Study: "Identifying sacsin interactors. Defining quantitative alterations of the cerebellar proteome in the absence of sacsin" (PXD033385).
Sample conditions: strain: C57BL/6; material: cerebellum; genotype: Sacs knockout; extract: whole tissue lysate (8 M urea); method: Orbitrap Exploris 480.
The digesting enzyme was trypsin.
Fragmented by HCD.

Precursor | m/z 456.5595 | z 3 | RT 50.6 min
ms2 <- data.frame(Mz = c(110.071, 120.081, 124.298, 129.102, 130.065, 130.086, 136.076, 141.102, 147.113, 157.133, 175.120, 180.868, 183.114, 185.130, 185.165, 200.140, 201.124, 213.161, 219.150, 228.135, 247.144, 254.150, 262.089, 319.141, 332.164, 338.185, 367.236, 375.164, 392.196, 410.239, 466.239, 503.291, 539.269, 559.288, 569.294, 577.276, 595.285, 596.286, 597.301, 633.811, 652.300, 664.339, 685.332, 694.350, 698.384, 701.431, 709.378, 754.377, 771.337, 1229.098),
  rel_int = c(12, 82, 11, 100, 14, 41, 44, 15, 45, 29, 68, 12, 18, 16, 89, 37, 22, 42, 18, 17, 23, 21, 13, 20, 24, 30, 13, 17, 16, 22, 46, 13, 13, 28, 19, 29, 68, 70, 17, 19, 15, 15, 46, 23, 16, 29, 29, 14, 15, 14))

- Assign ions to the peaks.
  - y1+, 175.120
- y2+, 338.185
- y3+, 466.239
- y4+, 595.285
- y5+, 694.350
- b2+, 185.130
- b3+, 332.164
- b5+, 559.288
- y4-H2O+, 577.276
- a2+, 157.133
- immonium Y, 136.076

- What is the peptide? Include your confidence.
  AIM(ox)NLDVEQYR
How sure: almost certain